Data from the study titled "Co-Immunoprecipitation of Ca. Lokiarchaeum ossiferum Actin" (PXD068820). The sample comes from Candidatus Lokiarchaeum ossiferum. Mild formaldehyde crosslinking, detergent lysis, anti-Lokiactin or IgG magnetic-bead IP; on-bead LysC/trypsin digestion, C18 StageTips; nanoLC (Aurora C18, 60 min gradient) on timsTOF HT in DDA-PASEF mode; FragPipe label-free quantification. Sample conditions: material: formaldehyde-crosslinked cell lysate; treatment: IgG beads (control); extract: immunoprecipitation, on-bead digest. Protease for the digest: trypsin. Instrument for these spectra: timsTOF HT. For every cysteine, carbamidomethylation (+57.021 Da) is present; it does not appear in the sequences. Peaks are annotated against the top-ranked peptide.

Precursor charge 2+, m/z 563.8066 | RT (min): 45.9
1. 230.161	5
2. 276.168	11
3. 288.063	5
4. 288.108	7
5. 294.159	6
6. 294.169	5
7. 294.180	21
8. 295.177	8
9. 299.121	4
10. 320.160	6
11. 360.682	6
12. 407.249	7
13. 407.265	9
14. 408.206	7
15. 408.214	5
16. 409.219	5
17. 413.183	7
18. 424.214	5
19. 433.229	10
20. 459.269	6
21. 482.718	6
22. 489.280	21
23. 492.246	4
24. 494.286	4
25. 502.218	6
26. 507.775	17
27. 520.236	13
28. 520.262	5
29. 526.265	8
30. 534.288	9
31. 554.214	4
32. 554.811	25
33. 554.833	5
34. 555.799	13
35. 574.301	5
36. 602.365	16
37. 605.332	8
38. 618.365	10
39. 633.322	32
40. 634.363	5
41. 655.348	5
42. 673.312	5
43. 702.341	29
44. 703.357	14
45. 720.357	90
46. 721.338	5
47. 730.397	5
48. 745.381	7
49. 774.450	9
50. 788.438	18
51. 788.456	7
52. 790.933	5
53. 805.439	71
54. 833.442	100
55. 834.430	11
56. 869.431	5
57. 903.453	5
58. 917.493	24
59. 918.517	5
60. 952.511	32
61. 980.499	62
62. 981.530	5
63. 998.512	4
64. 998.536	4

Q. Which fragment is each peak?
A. 294.18 (y2 +FK), 407.27 (y3 +L), 520.24 (b4), 633.32 (b5 +L), 720.36 (b6 +S), 360.68 (b6(2+)), 833.44 (b7 +L), 980.50 (b8 +F), 952.51 (y8-H2O), 502.22 (b4-H2O), 702.34 (b6-H2O), 408.21 (b7-H2O(2+)), 230.16 (a2), 492.25 (a4), 805.44 (a7), 554.81 (parent-H2O(2+))

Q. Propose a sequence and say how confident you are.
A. RTMMLSLFK
Reliability: good, 95%
Also possible: -

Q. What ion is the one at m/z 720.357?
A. m/z 720.357 is due to b6, that is, the first 6 residues (RTMMLS), charge 1+.

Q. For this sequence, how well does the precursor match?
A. Error in ppm: -4.6 (calculated m/z 563.8092).

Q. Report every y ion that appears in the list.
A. y2 and y3.

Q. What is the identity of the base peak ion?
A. m/z 833.442 is assigned as b7, that is, the first 7 residues (RTMMLSL), charge 1+.